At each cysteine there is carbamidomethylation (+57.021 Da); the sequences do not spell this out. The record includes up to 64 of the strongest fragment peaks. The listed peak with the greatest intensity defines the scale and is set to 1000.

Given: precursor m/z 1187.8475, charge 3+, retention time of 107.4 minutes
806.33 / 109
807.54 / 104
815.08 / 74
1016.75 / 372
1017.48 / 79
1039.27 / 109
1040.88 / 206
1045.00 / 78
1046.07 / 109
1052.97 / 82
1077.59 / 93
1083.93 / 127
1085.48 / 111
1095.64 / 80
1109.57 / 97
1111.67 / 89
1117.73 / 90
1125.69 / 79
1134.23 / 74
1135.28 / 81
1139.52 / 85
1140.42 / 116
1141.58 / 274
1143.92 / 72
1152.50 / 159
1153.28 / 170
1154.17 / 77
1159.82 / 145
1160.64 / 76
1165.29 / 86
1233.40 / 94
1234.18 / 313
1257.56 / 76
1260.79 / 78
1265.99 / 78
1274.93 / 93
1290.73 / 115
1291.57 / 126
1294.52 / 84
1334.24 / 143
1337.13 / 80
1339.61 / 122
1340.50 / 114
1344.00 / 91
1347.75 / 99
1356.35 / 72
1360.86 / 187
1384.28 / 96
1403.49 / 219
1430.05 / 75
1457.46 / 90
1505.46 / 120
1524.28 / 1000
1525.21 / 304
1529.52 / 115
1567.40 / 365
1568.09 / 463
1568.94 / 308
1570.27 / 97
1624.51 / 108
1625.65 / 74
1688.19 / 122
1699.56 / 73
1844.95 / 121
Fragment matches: 1039.27: y8 | 1152.50: y9 | 1109.57: y18²⁺ | 1153.28: y19²⁺ | 1265.99: y21²⁺ | 1339.61: y22²⁺ | 1403.49: y23²⁺ | 1524.28: y25²⁺ | 1257.56: b11 | 1140.42: b20²⁺ | 1143.92: y19-H2O²⁺
Assignment: (pyro)-QFTGPEIQFLLSCSEADENEMINCEEFANR - very likely
Modifications: cyclisation to pyroglutamate on the N-terminus
Chemical formula: C151H225N39O55S3
Calculated monoisotopic mass: 3560.5170 Da
Error: +1.0 ppm
Matched intensity: 24%
Cleavages seen: 9 of 29
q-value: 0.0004
Precursor neutral mass: 3560.521 Da

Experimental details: Peptides were generated by digestion with trypsin. Fragmentation was carried out by CID. Low-resolution MS/MS; allow 0.5 m/z on fragment masses.